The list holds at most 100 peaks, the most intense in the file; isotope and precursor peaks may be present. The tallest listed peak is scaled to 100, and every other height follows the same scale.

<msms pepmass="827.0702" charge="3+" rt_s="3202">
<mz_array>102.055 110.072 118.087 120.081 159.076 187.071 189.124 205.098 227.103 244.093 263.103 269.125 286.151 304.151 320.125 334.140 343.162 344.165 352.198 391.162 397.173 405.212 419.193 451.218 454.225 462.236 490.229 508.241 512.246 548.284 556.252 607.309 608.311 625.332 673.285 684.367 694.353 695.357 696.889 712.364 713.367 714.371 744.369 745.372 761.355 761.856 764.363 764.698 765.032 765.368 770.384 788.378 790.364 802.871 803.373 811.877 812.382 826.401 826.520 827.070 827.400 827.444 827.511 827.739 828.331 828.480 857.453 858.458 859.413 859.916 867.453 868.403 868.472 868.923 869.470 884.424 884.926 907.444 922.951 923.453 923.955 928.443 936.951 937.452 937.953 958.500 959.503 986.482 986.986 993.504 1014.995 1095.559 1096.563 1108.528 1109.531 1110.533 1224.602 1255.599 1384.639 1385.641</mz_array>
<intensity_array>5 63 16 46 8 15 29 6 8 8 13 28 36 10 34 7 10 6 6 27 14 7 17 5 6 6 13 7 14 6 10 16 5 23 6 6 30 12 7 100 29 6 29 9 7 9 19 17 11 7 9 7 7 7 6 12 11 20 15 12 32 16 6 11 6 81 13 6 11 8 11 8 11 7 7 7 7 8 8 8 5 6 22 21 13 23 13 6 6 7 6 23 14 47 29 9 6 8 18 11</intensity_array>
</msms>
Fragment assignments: 118.087 = y1 +V, 189.124 = y2 +A, 304.151 = y3 +D, 451.218 = y4 +F, 508.241 = y5 +G, 607.309 = y6 +V, 744.369 = y7 +H, 857.453 = y8 +I, 958.500 = y9 +T, 1095.559 = y10 +H, 548.284 = y10²⁺, 1224.602 = y11 +E, 884.424 = y16²⁺, 286.151 = b2 +ER, 512.246 = b4 +PE, 625.332 = b5 +I, 712.364 = b6 +S, 405.212 = b7²⁺ +P, 993.504 = b9 +PS, 1108.528 = b10 +D, 1255.599 = b11 +F, 1384.639 = b12 +E, 761.355 = b13²⁺ +H, 811.877 = b14²⁺ +T, 936.951 = b16²⁺ +IH, 986.482 = b17²⁺ +V, 1014.995 = b18²⁺ +G, 490.229 = y5-H2O, 269.125 = b2-NH3, 694.353 = b6-H2O, 802.871 = b14-H2O²⁺, 859.413 = b15-H2O²⁺, 928.443 = b16-NH3²⁺, 102.055 = a1, 684.367 = a6, 827.070 = parent³⁺, 159.076 = DA-CO internal, 187.071 = DA internal, 205.098 = GF internal, 227.103 = PE internal, 263.103 = DF internal, 320.125 = GFD internal, 334.140 = FDA internal, 352.198 = HTI internal, 391.162 = GFDA internal, 397.173 = PPSD internal, 419.193 = VGFD internal, 673.285 = PPSDFE internal, 110.072 = immonium H, 120.081 = immonium F, 608.311 = y6 M+1, 695.357 = b6-H2O M+1, 713.367 = b6 M+1, 714.371 = b6 M+2, 745.372 = y7 M+1, 761.856 = b13²⁺ M+1, 803.373 = b14-H2O²⁺ M+1, 812.382 = b14²⁺ M+1, 827.400 = parent³⁺ M+1, 827.739 = parent³⁺ M+2, 858.458 = y8 M+1, 859.916 = b15-H2O²⁺ M+1, 884.926 = y16²⁺ M+1, 937.452 = b16²⁺ M+1, 937.953 = b16²⁺ M+2, 959.503 = y9 M+1, 986.986 = b17²⁺ M+1, 1096.563 = y10 M+1, 1109.531 = b10 M+1, 1110.533 = b10 M+2, 1385.641 = b12 M+1
Possible identities:
- ERPEISPPSDFEHTIHVGFDAV [98%]
Molecular formula: C111H163N29O36
Precursor error: +2.9 ppm
Matched intensity: 77%
Cleavages seen: 18 of 21
Species: Homo sapiens
Precursor neutral mass: 2478.189 Da
Order not shown by the fragments: E1-R2, P3-E4, P8-S9

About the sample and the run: The biological source of the sample is Homo sapiens. Conditions of this sample: clinical group: histologically normal; time: adult; material: monocytes; extract: basic reversed-phase peptide fractionation; method: basic reversed-phase fractionation, LTQ Orbitrap Velos; fraction: 05. The spectra were recorded with HCD fragmentation.